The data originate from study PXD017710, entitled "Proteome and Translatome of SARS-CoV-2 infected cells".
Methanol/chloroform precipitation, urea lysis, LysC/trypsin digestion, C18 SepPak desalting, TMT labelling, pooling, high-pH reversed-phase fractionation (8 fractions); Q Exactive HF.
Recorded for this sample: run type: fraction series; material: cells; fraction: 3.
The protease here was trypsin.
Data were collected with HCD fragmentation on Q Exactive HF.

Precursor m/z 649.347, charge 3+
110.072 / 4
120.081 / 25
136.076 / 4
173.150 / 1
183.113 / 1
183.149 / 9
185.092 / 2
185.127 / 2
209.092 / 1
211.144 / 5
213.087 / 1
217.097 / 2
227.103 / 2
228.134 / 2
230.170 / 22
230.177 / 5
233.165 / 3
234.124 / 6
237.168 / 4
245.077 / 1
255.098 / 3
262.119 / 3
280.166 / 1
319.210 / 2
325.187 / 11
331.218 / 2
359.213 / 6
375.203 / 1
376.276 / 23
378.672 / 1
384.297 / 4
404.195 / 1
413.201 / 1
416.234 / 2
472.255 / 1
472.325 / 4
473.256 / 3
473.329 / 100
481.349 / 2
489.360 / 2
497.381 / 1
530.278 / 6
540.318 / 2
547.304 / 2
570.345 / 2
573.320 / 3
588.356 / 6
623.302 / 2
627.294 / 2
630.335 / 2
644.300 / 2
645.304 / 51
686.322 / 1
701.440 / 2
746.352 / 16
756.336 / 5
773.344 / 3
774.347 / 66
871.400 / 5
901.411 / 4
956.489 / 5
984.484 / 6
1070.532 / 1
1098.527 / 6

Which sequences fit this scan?
(tmt)-EGGGDEPLNFLDPK(tmt) (0.99)

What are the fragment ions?
y1 376.276
y2 473.329
y2^2 237.168
y3 588.356
y4 701.440
b1 359.213
b2 416.234
b3 473.256
b4 530.278
b5 645.304
b6 774.347
b7 871.400
b8 984.484
b9 1098.527
y3-H2O 570.345
b5-H2O 627.294
b6-H2O 756.336
a1 331.218
a6 746.352
a8 956.489
a9 1070.532
internal PL-CO 183.149
internal DP-CO 185.092
internal EP-H2O 209.092
internal PL 211.144
internal DP 213.087
internal EP 227.103
internal LN 228.134
internal NF-CO 234.124
internal DE 245.077
internal NF 262.119
internal PLN 325.187
internal LNF 375.203
internal PLNF 472.255
Imm-F 120.081
intact tag 230.170

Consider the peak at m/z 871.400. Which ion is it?
The signal at m/z 871.400 corresponds to b7, namely the first 7 residues (EGGGDEP), charge 1+.

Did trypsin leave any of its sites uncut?
Zero.

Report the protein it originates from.
RRP12-like protein (RRP12, Q5JTH9), residues 1111 to 1124.

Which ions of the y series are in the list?
y1, y2, y3 and y4.